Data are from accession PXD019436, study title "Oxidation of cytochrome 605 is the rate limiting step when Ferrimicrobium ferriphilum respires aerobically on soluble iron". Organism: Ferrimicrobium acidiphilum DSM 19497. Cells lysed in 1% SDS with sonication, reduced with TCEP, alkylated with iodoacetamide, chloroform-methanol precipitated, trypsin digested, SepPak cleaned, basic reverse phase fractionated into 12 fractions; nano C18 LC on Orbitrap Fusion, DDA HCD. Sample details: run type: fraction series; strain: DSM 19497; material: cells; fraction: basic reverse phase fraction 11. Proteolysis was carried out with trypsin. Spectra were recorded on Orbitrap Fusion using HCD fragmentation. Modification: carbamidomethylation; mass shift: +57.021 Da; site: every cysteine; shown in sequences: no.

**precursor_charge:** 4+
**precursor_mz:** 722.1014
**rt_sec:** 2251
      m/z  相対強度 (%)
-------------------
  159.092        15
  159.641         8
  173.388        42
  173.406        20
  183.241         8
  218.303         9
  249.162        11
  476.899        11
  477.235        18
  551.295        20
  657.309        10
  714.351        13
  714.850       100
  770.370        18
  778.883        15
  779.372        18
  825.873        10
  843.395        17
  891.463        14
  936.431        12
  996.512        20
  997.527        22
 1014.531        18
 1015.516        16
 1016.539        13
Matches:
1. YLTDHVVSVWEQPDDGIWEIRGDR - low, 60%
2. other - low, 40%
Interpreted peaks: 714.850 is y12^2 | 996.512 is b9-H2O | 551.295 is y9^2 | 477.235 is y12^3 13C | 770.370 is y13-NH3^2 | 1014.531 is b9 | 843.395 is y14^2 | 778.883 is y13^2 | 159.092 is imm(W) | 936.431 is y15^2 | 249.162 is a2 | 476.899 is y12^3 | 657.309 is y11-H2O^2